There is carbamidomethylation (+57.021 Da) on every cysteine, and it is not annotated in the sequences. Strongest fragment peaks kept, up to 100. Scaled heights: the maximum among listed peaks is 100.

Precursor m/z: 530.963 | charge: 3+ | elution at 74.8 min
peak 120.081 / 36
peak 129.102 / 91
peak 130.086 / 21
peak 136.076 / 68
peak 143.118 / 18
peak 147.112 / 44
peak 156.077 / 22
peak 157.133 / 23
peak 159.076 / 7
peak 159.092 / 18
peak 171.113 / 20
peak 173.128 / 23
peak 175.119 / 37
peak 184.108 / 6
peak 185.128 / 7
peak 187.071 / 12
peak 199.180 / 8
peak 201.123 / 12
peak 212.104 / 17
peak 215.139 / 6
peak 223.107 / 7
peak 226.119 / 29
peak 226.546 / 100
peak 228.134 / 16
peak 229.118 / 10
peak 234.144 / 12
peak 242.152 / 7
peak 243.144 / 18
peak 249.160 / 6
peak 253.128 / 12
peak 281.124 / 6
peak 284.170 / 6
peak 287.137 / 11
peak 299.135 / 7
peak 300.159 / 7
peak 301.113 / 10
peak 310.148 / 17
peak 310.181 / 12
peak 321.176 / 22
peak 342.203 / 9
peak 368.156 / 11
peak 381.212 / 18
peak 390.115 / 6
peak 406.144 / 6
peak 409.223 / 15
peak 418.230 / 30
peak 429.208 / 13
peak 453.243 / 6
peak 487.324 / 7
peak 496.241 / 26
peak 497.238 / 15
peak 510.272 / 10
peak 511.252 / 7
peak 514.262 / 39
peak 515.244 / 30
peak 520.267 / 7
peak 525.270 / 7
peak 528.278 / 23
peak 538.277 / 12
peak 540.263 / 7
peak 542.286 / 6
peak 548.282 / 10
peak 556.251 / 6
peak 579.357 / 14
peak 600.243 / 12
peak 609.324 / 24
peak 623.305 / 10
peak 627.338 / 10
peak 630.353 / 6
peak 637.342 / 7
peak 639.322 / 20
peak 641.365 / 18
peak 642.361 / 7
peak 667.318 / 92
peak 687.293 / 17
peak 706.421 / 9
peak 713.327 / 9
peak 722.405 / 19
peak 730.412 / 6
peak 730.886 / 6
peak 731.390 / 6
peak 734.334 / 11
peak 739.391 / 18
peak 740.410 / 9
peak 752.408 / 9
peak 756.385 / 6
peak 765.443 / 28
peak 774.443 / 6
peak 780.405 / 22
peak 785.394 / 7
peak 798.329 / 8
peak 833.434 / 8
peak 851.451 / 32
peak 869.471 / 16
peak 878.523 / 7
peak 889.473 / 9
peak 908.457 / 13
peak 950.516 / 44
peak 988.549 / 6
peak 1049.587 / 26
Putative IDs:
* IGENKVVELLDAYK (very strong)
Modified residues: none; Calculated monoisotopic mass: 1589.8665 Da; Intensity explained: 34%; Bond coverage: 12 of 13; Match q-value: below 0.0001; Organism: Fervidobacterium pennivorans; Stretches of unproven order: N4-K5
Peaks accounted for: y1-H2O (129.102), y1-NH3 (130.086), immonium Y (136.076), a2 (143.118), y1 (147.112), b2 (171.113), b3 (300.159), int. GEN (301.113), y2 (310.181), int. VEL (342.203), y3 (381.212), int. GENK (429.208), y4 (496.241), b5-NH3 (525.270), b5 (542.286), y5 (609.324), b6 (641.365), y6 (722.405), y13-NH3(2+) (730.886), y13-NH3(2+) isotope (731.390), y13(2+) (739.391), y7-H2O (833.434), y7 (851.451), b8 (869.471), y8 (950.516), y9 (1049.587)

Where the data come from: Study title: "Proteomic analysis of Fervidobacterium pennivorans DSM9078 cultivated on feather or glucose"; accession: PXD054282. In terms of species, the sample is from Fervidobacterium pennivorans DSM 9078. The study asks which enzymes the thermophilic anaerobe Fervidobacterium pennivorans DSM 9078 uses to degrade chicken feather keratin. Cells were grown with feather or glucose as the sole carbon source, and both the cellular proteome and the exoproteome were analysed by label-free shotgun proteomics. Sample conditions: strain: DSM 9078; genome: CP003260. The enzyme used for digestion was trypsin. The instrument in this experiment was Orbitrap Exploris 480.